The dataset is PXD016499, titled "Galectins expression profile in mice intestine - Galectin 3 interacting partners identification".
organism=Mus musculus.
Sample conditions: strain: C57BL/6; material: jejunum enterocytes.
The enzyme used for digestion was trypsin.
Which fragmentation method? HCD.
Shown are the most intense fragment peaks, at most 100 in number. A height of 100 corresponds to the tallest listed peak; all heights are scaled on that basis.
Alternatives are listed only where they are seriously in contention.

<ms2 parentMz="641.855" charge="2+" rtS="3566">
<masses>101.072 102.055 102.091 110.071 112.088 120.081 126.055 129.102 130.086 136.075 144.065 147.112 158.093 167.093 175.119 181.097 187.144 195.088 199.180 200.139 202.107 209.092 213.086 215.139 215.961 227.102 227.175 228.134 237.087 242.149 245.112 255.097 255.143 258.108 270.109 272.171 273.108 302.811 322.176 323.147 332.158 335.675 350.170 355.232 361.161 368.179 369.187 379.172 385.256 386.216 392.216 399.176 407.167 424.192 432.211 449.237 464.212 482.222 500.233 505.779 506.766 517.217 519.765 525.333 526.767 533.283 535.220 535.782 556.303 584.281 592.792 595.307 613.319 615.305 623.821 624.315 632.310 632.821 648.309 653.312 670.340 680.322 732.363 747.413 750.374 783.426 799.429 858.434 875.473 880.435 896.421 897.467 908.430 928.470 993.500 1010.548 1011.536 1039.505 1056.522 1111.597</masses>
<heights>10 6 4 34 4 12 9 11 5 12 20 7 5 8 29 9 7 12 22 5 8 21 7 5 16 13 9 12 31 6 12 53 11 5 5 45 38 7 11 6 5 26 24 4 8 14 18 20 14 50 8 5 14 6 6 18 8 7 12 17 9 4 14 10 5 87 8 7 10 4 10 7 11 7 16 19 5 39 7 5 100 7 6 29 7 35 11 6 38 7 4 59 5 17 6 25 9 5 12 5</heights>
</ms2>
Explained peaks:
| m/z | ion |
|---|---|
| 175.119 | y1 +R |
| 272.171 | y2 +P |
| 385.256 | y3 +L |
| 799.429 | y7 |
| 928.470 | y8 +E |
| 1056.522 | y9 +Q |
| 227.175 | b2 +IL |
| 355.232 | b3 +Q |
| 613.319 | b5 +EE |
| 670.340 | b6 +G |
| 783.426 | b7 +I |
| 1011.536 | b9 +DL |
| 158.093 | y1-NH3 |
| 255.143 | y2-NH3 |
| 1039.505 | y9-NH3 |
| 519.765 | y9-H2O(2+) |
| 595.307 | b5-H2O |
| 653.312 | b6-NH3 |
| 880.435 | b8-H2O |
| 199.180 | a2 |
| 500.233 | int(LQEE) |
| 101.072 | Imm-Q |
| 102.055 | Imm-E |
| 112.088 | Imm-R-NH3 |
First choice: ILQEEGIDLPR
Confidence in the match: high
Mods: none; Formula: C56H95N15O19; Theoretical neutral mass: 1281.6929 Da; Share of listed intensity explained: 27%; Bond coverage: 9 of 10; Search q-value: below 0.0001; Species: Mus musculus; Measured neutral mass: 1281.695 Da; Stretches of unproven order: none